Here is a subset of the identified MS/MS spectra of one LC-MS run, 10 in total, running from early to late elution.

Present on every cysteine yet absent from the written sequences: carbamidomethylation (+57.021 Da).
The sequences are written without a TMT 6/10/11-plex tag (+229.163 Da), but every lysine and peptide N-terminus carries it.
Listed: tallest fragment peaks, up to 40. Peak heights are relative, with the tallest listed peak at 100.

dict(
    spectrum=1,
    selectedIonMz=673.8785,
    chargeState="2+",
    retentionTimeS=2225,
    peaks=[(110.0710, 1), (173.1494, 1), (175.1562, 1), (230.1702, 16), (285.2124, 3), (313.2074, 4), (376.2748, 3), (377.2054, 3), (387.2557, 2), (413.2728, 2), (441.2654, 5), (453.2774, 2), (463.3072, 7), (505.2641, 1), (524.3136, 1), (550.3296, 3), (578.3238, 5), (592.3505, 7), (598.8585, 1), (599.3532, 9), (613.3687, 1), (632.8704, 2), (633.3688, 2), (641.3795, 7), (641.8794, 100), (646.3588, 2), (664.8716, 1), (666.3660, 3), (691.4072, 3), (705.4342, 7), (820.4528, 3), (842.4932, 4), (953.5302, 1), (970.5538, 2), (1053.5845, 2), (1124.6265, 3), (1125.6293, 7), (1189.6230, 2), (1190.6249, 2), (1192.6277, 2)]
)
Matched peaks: 376.27 (y1 +K), 463.31 (y2 +S), 592.35 (y3 +E), 705.43 (y4 +L), 842.49 (y5 +H), 970.55 (y6 +Q), 377.21 (b1 +M(+15.99)), 505.26 (b2 +Q), 953.53 (y6-NH3), 441.27 (b2-CH4SO), 578.32 (b3-CH4SO), 691.41 (b4-CH4SO), 820.45 (b5-CH4SO), 641.88 (p-CH4SO^2), 664.87 (p-H2O^2), 110.07 (imm H), 230.17 (cleaved tag)
Ranked matches:
  M(+15.99)QHLESK [0.99]
Elemental formula: C52[13C]8H101N13[15N]2O17S
Theoretical neutral mass: 1345.7430 Da
Error: -0.4 ppm
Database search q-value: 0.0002
Stretches of unproven order: none

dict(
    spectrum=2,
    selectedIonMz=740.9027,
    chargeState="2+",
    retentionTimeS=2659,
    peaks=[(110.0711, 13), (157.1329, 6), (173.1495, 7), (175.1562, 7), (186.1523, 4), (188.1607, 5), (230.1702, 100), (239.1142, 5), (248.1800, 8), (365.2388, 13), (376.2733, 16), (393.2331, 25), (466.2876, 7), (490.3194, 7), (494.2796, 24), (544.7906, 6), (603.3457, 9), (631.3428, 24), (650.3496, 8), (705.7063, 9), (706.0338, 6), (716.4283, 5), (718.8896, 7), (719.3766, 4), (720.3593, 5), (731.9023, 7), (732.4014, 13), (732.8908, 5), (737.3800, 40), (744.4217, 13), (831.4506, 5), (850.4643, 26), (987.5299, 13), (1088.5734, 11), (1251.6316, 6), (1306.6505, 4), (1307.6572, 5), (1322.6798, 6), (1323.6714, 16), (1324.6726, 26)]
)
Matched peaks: 376.27 (y1 +K), 490.32 (y2 +N), 650.35 (y3 +C), 737.38 (y4 +S), 850.46 (y5 +L), 987.53 (y6 +H), 1088.57 (y7 +T), 544.79 (y7^2), 393.23 (b1 +Y), 494.28 (b2 +T), 631.34 (b3 +H), 744.42 (b4 +L), 831.45 (b5 +S), 719.38 (y4-H2O), 720.36 (y4-NH3), 365.24 (a1), 466.29 (a2), 603.35 (a3), 716.43 (a4), 731.90 (p-H2O^2), 239.11 (int. TH), 110.07 (imm H), 230.17 (cleaved tag)
Ranked matches:
  YTHLSCNK [0.99]
Elemental formula: C59[13C]8H107N15[15N]2O18S
Theoretical neutral mass: 1479.7910 Da
Error: -0.1 ppm
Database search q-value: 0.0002
Stretches of unproven order: none

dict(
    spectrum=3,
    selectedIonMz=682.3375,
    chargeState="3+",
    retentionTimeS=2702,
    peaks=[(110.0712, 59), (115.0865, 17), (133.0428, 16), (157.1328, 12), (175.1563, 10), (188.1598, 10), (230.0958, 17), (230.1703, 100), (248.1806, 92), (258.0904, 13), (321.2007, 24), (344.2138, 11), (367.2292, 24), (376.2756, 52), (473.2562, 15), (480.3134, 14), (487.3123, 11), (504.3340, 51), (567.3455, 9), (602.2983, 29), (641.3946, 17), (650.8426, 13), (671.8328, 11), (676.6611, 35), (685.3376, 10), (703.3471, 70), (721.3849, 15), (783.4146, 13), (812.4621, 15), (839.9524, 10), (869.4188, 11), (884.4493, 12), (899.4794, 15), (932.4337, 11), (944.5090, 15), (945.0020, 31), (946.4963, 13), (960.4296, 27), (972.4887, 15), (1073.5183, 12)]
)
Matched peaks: 376.28 (y1 +K), 504.33 (y2 +Q), 641.39 (y3 +H), 321.20 (y3^2), 812.46 (y5 +GN), 972.49 (y6 +C), 671.83 (y9^2 +PCI), 344.21 (b1 +N), 473.26 (b2 +E), 602.30 (b3 +E), 703.35 (b4 +T), 960.43 (b6 +PC), 1073.52 (b7 +I), 487.31 (y2-NH3), 685.34 (b4-H2O), 932.43 (a6), 676.66 (p-NH3^3), 230.10 (int. PC-CO), 258.09 (int. PC), 110.07 (imm H), 133.04 (imm C(cam)), 230.17 (cleaved tag)
Ranked matches:
  NEETPCICGNHQK [0.99]
Elemental formula: C78[13C]8H139N23[15N]2O28S2
Theoretical neutral mass: 2043.9872 Da
Error: +1.7 ppm
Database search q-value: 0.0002
Stretches of unproven order: P5-C6, G9-N10

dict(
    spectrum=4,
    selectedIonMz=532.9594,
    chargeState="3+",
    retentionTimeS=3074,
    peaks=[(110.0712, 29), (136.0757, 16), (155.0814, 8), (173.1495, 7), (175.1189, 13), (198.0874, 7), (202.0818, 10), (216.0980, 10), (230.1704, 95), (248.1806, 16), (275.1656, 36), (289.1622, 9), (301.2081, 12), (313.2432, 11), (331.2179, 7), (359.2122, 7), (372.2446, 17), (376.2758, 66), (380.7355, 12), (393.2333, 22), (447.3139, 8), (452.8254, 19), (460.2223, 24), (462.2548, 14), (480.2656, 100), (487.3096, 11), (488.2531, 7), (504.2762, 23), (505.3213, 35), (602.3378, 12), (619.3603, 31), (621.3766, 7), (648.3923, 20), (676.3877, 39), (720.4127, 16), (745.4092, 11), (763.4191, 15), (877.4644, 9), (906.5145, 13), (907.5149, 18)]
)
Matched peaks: 376.28 (y1 +K), 505.32 (y2 +E), 619.36 (y3 +N), 720.41 (y4 +T), 393.23 (b1 +Y), 480.27 (b2 +S), 676.39 (b4 +PV), 763.42 (b5 +S), 877.46 (b6 +N), 487.31 (y2-H2O), 602.34 (y3-NH3), 462.25 (b2-H2O), 745.41 (b5-H2O), 648.39 (a4), 198.09 (int. NT-H2O), 202.08 (int. SN), 216.10 (int. NT), 136.08 (imm Y), 230.17 (cleaved tag)
Ranked matches:
  YSPVSNTNEK [0.99]
Elemental formula: C64[13C]8H115N15[15N]2O23
Theoretical neutral mass: 1595.8561 Da
Error: +0.2 ppm
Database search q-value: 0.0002
Stretches of unproven order: P3-V4

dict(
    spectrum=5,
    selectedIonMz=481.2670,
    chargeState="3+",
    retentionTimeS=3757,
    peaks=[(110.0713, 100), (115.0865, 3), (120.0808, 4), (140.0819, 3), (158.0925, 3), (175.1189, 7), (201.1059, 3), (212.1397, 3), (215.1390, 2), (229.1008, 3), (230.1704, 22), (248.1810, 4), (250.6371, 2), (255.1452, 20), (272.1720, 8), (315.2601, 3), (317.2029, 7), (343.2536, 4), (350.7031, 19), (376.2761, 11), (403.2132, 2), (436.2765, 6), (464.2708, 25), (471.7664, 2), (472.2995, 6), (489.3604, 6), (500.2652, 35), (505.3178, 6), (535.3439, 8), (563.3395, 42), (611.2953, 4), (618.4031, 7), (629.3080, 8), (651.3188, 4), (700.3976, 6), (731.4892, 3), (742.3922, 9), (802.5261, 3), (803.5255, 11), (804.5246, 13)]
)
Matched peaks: 175.12 (y1 +R), 272.17 (y2 +P), 403.21 (y3 +M), 500.27 (y4 +P), 250.64 (y4^2), 629.31 (y5 +E), 742.39 (y6 +L), 317.20 (b1 +S), 464.27 (b2 +F), 563.34 (b3 +V), 700.40 (b4 +H), 350.70 (b4^2), 471.77 (b6^2 +LE), 158.09 (y1-NH3), 255.15 (y2-NH3), 611.30 (y5-H2O), 436.28 (a2), 535.34 (a3), 201.11 (int. PM-CO), 229.10 (int. PM), 110.07 (imm H), 120.08 (imm F), 230.17 (cleaved tag)
Ranked matches:
  SFVHLEPMPR [0.99]
Elemental formula: C63[13C]4H105N16[15N]O16S
Theoretical neutral mass: 1440.7750 Da
Error: +2.9 ppm
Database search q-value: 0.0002
Stretches of unproven order: none

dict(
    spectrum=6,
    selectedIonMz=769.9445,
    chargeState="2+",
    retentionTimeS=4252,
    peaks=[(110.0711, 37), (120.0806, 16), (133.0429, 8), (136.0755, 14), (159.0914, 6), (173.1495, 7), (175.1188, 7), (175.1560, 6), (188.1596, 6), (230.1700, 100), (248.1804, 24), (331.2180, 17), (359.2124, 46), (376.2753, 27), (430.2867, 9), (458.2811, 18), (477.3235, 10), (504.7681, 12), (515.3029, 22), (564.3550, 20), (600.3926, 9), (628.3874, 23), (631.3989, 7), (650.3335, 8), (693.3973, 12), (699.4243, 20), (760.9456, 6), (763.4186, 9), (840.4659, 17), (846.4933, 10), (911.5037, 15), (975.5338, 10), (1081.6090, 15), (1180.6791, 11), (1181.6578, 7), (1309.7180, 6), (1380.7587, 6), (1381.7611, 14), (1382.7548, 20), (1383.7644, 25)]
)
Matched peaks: 376.28 (y1 +K), 477.32 (y2 +T), 564.36 (y3 +S), 693.40 (y4 +E), 840.47 (y5 +F), 911.50 (y6 +A), 1081.61 (y8 +GL), 1180.68 (y9 +V), 359.21 (b1 +E), 458.28 (b2 +V), 515.30 (b3 +G), 628.39 (b4 +L), 699.42 (b5 +A), 846.49 (b6 +F), 975.53 (b7 +E), 331.22 (a1), 430.29 (a2), 600.39 (a4), 760.95 (p-H2O^2), 120.08 (imm F), 230.17 (cleaved tag)
Ranked matches:
  EVGLAFESTK [0.99]
Elemental formula: C64[13C]8H117N13[15N]2O21
Theoretical neutral mass: 1537.8758 Da
Error: -0.8 ppm
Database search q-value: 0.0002
Stretches of unproven order: none

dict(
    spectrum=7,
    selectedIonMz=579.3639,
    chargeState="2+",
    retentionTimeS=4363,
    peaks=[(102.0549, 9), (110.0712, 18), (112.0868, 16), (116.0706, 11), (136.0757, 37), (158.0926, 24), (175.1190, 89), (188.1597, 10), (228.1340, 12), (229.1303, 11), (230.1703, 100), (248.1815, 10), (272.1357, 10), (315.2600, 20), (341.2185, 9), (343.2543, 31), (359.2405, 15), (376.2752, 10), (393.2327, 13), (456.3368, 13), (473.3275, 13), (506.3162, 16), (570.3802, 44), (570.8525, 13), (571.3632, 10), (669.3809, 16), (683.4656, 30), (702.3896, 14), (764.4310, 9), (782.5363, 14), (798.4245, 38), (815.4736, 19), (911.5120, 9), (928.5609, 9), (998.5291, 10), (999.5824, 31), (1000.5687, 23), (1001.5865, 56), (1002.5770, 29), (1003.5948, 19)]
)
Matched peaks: 175.12 (y1 +R), 702.39 (y6), 815.47 (y7 +I), 343.25 (b1 +L), 456.34 (b2 +I), 570.38 (b3 +N), 683.47 (b4 +L), 782.54 (b5 +V), 158.09 (y1-NH3), 272.14 (y2-NH3), 229.13 (y4-H2O^2), 315.26 (a1), 570.85 (p-NH3^2), 341.22 (int. INL), 112.09 (imm R-NH3), 230.17 (cleaved tag)
Ranked matches:
  LINLVSNR [0.99]
Elemental formula: C48[13C]4H93N14[15N]O14
Theoretical neutral mass: 1156.7131 Da
Error: +0.1 ppm
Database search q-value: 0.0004
Stretches of unproven order: S6-N7
Another precursor seems to contribute: YLYEIAR, charge 2, m/z 578.83; its peaks: 359.24 (y3), 506.32 (b2), 669.38 (b3), 764.43 (y6), 798.42 (b4), 911.51 (b5)

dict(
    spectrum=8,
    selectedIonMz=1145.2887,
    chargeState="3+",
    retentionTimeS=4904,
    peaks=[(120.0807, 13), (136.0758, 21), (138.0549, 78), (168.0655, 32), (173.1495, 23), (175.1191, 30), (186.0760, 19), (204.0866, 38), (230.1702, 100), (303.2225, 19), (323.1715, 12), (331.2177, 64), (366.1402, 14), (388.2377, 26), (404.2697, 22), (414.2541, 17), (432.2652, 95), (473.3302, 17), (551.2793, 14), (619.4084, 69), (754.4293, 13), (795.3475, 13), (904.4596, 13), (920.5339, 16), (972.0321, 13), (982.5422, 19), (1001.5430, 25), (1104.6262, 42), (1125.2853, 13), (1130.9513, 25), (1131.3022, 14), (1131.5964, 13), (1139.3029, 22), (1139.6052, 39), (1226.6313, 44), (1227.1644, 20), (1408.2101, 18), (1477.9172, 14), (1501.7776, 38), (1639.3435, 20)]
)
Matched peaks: 175.12 (y1 +R), 619.41 (y3 +KS), 920.53 (y6 +SVD), 1477.92 (y9 +SKL), 1104.63 (y15^2), 331.22 (b1 +T), 432.27 (b2 +T), 754.43 (b5 +PPQ), 982.54 (b7 +LD), 1408.21 (b21^2), 414.25 (b2-H2O), 303.22 (a1), 404.27 (a2), 1139.61 (p-NH3^3), 323.17 (int. PPQ), 551.28 (int. PPQLD), 120.08 (imm F), 136.08 (imm Y), 230.17 (cleaved tag)
Ranked matches:
  TTPPQLDEDGSYFLYSKLSVDKSR [0.90]
Elemental formula: C146[13C]12H248N33[15N]3O48
Theoretical neutral mass: 3432.8385 Da
Error: +1.7 ppm
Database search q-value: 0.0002
Stretches of unproven order: P3-Q5, L6-D7, E8-D9, G10-Y15, S16-L18, S19-D21, K22-S23

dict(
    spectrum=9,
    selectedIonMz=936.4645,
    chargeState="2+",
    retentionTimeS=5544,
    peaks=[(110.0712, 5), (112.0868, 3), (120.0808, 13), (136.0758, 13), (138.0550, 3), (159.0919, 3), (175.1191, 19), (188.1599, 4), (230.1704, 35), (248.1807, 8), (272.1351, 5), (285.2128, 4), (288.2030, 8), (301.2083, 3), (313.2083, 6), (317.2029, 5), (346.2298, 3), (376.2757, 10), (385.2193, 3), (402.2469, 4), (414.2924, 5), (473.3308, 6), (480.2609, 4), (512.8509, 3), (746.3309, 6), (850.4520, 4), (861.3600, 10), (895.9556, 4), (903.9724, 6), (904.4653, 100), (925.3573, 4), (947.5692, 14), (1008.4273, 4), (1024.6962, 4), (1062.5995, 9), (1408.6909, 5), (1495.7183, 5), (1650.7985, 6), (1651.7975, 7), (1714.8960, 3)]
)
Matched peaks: 175.12 (y1 +R), 402.25 (y3 +LN), 947.57 (y8), 1062.60 (y9 +D), 1408.69 (y12 +CAD), 1495.72 (y13 +S), 925.36 (b6), 272.14 (y2-NH3), 385.22 (y3-NH3), 746.33 (b5-CH4SO), 861.36 (b6-CH4SO), 1008.43 (b7-CH4SO), 904.47 (p-CH4SO^2), 112.09 (imm R-NH3), 120.08 (imm F), 230.17 (cleaved tag)
Ranked matches:
  M(+15.99)SCADDFLSVVLNR [0.90]
Elemental formula: C76[13C]4H131N20[15N]O26S2
Theoretical neutral mass: 1870.9120 Da
Error: +1.3 ppm
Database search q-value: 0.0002
Stretches of unproven order: C3-D5, F7-V11, L12-N13

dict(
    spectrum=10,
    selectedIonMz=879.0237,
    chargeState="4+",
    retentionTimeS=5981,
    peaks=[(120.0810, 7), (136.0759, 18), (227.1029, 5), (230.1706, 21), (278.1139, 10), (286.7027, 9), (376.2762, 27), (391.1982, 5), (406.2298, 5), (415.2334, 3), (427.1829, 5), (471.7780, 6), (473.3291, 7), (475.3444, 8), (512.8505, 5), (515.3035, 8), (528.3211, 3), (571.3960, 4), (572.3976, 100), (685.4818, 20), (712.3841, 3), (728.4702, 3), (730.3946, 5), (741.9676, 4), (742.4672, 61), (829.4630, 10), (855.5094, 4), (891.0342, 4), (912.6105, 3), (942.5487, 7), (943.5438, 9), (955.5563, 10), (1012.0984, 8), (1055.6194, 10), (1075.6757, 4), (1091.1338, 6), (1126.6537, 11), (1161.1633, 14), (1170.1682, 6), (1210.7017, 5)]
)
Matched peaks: 376.28 (y1 +K), 475.34 (y2 +V), 572.40 (y3 +P), 286.70 (y3^2), 685.48 (y4 +L), 912.61 (y6 +NL), 1075.68 (y7 +Y), 515.30 (b3 +AVD), 730.39 (b5 +QS), 829.46 (b6 +V), 942.55 (b7 +L), 742.47 (b10^2 +LAK), 855.51 (b12^2 +PE), 891.03 (b13^2 +A), 955.56 (b14^2 +E), 1012.10 (b15^2 +L), 1091.13 (b17^2 +SA), 1170.17 (b19^2 +AS), 712.38 (b5-H2O), 1161.16 (b19-H2O^2), 1210.70 (b20-H2O^2), 227.10 (int. PE), 278.11 (int. YN), 391.20 (int. YNL), 427.18 (int. PEAE), 136.08 (imm Y), 230.17 (cleaved tag)
Ranked matches:
  AVDQSVLLAKPEAELSAASVYNLLPVK [0.99]
Elemental formula: C152[13C]12H273N34[15N]3O46
Theoretical neutral mass: 3512.0474 Da
Error: +5.2 ppm
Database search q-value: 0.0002
Stretches of unproven order: A1-D3, Q4-S5, L8-K10, P11-E12, S16-A17, A18-S19, N22-L23

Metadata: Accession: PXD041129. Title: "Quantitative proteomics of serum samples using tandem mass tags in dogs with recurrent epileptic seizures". Origin (species): Canis lupus. Experimental condition: material: serum. Digest: trypsin. What were the spectra measured on? Q Exactive.